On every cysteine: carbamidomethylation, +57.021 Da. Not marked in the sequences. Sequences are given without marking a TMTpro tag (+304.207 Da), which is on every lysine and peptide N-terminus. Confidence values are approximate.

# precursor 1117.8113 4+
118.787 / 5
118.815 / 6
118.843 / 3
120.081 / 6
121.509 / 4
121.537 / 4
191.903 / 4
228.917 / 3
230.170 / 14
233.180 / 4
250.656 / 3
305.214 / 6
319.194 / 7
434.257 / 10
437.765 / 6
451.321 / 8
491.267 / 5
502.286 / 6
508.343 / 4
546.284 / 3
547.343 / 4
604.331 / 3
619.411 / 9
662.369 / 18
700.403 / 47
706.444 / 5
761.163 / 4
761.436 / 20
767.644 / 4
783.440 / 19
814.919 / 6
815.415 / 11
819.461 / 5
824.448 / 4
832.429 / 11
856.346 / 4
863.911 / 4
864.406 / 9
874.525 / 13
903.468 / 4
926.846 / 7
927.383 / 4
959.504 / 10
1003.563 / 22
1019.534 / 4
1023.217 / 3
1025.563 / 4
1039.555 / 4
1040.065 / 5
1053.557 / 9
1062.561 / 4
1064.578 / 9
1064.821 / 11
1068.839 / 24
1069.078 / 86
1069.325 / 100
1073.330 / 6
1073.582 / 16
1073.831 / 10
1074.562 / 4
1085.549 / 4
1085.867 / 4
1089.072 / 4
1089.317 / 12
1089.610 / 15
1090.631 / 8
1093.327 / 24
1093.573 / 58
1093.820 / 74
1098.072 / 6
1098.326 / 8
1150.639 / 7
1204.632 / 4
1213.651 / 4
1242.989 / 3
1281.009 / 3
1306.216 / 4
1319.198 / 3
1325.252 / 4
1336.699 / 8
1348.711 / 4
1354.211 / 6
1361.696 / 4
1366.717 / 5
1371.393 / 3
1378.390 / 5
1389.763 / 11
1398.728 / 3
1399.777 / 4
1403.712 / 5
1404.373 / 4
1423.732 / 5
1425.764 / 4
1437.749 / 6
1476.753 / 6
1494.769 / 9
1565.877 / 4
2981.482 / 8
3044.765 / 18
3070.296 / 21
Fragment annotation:
- 120.081: immonium F
- 305.214: cleaved tag
- 434.257: b1
- 451.321: y1
- 547.343: b2
- 619.411: y3
- 662.369: b3
- 700.403: y11++
- 706.444: y4
- 761.436: b4
- 783.440: y13-H3PO4++
- 832.429: y13++
- 874.525: b5
- 903.468: y15++
- 1003.563: b6
- 1019.534: y18-H3PO4++
- 1093.327: precursor-H3PO4++++
- 1093.573: precursor-H3PO4++++ isotope
- 1093.820: precursor-H3PO4++++ 2nd isotope
- 1150.639: b7
- 1319.198: y20-H3PO4++
- 1336.699: b9
- 1354.211: b21-H3PO4++
- 1423.732: b10
- 1476.753: b11-H2O
- 1494.769: b11
- 1565.877: y13-H3PO4
Sequence: EIDVLEFGESAPAAS(ph)KENSAAPS(ph)PGRPQSASPAK [0.65]; else EIDVLEFGESAPAASKENS(ph)AAPS(ph)PGRPQSASPAK [0.30]
Taxon: Mus musculus
Precursor neutral mass: 4467.216 Da

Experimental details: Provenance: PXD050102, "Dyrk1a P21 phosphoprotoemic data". Organism(s): Mus musculus. Sample conditions: material: whole brain; time: postnatal day 21; extract: phosphopeptide immunoaffinity enrichment. enzyme=trypsin. Acquired on Orbitrap Fusion with HCD.